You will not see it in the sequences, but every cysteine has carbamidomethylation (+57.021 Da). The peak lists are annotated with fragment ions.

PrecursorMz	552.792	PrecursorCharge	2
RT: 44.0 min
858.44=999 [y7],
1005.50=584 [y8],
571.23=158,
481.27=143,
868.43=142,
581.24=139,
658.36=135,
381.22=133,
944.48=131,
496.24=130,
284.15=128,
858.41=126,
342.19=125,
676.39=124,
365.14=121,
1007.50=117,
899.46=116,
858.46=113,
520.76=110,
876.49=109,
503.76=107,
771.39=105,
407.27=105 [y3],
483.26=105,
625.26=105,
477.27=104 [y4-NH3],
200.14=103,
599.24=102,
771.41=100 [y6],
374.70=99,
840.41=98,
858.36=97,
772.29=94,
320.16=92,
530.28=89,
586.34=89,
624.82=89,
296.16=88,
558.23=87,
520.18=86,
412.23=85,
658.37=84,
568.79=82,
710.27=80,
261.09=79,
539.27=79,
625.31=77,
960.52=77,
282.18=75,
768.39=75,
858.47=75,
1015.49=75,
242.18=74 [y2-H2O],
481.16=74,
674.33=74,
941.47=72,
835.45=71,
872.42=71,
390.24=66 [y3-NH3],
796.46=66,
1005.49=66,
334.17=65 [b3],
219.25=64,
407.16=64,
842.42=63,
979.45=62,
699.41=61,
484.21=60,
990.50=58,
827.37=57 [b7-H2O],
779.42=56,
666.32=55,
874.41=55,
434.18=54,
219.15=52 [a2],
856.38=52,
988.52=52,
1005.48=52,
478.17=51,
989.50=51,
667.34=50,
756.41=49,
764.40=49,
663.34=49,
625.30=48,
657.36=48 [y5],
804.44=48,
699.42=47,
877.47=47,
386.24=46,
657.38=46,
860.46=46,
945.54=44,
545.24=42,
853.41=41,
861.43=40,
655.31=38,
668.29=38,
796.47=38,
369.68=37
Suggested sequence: VFSNYSFLK
Confidence: firm
Share of listed intensity explained: 24%; Backbone bonds with an ion: 5 of 8; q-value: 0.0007; From protein: 4Fe-4S ferredoxin-type domain-containing protein (NEF87_003656, A0ABY6HXS6); Residues: 247-255; Species: Candidatus Lokiarchaeum; Measured neutral mass: 1103.569 Da

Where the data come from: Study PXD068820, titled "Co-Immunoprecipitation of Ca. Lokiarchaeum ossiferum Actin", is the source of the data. In terms of species, the sample is from Candidatus Lokiarchaeum ossiferum. The sample: material: formaldehyde-crosslinked cell lysate; treatment: anti-Lokiactin antibody pull-down; extract: immunoprecipitation, on-bead digest. The enzyme used for digestion was trypsin. The instrument in this experiment was timsTOF HT.